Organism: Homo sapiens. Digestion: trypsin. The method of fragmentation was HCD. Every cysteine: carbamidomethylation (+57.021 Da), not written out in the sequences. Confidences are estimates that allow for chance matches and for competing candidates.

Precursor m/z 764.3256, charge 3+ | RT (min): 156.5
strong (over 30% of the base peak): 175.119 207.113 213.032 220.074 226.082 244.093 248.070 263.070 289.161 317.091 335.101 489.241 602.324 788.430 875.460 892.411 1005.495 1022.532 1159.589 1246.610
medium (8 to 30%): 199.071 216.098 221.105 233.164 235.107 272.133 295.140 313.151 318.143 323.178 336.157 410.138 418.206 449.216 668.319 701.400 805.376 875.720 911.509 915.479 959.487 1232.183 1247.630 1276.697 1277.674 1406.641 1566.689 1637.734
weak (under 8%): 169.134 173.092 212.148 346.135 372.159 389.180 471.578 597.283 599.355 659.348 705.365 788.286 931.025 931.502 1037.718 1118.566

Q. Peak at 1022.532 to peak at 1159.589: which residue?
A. A residue mass of 137.059, that of histidine (H), matches the observed gap of 137.057.

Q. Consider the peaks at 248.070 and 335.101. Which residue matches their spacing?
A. The spacing of 87.031 matches serine (S), whose residue mass is 87.032.

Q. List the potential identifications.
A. SCSFTAACCSHFSSVLAQ[Deamidated]NR - good; SCSFTAACCSHFSSVLAQN[Deamidated]R - speculative
Too few site-determining ions to place the modification firmly.

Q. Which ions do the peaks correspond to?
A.
m/z 173.092: int TA
m/z 175.119: y1
m/z 207.113: int SF-CO
m/z 216.098: int Q[Deamidated]N-CO
m/z 220.074: a2
m/z 235.107: int SF
m/z 244.093: int Q[Deamidated]N
m/z 248.070: b2
m/z 272.133: y2-NH3
m/z 289.161: y2
m/z 317.091: b3-H2O
m/z 318.143: int SFT-H2O
m/z 335.101: b3
m/z 336.157: int SFT
m/z 418.206: y3
m/z 489.241: y4
m/z 602.324: y5
m/z 701.400: y6
m/z 788.430: y7
m/z 875.460: y8
m/z 1005.495: y9-NH3
m/z 1022.532: y9
m/z 1159.589: y10
m/z 1246.610: y11
m/z 1406.641: y12
m/z 1566.689: y13
m/z 1637.734: y14

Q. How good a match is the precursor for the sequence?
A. The deviation from the calculated m/z of 764.3261 is -0.7 ppm.

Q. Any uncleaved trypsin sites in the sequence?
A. There are none.